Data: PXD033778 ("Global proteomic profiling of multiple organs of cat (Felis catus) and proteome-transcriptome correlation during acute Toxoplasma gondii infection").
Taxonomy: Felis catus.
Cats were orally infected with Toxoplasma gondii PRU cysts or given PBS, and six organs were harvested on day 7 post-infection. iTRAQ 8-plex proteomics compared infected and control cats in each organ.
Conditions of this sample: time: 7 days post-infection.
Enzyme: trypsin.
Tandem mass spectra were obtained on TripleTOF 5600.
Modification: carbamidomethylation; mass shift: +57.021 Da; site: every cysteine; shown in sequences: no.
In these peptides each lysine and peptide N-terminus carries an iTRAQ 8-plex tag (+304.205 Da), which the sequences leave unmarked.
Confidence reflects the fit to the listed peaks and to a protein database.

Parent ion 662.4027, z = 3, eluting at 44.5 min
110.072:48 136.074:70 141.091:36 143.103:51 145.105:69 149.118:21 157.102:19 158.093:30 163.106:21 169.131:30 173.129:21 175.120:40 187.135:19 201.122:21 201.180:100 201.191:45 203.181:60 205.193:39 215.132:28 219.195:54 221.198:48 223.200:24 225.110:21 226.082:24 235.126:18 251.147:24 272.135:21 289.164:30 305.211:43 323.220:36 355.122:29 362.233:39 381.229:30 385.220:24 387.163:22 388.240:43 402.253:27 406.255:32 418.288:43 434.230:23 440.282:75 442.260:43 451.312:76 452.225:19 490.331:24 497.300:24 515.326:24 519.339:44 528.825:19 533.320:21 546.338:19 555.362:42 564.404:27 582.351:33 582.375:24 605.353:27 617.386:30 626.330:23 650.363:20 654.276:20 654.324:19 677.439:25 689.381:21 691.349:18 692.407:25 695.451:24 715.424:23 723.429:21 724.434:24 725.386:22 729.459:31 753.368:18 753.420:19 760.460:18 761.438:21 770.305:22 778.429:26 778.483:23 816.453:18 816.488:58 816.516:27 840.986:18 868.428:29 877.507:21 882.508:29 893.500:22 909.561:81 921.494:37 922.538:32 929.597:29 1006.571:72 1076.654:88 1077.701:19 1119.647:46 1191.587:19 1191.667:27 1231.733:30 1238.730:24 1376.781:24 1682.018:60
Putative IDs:
  GKDFLSLTLLGGR [very strong]
Modifications: only the fixed ones
Precursor mass error: -3.4 ppm
Protein match: Agrin (AGRN, A0ABI7YBZ4)
Position in protein: 1312-1324
Taxon: Felis catus
Peak assignments: y1-NH3 at 158.09; y1 at 175.12; y3-NH3 at 272.14; y3 at 289.16; tag ion at 305.21; b1 at 362.23; y4-NH3 at 385.22; y4 at 402.25; y5 at 515.33; b4 2+ at 528.83; y7 at 729.46; y8 at 816.49; b3 at 909.56; y10 at 1076.65; y11 at 1191.67; b6-H2O at 1238.73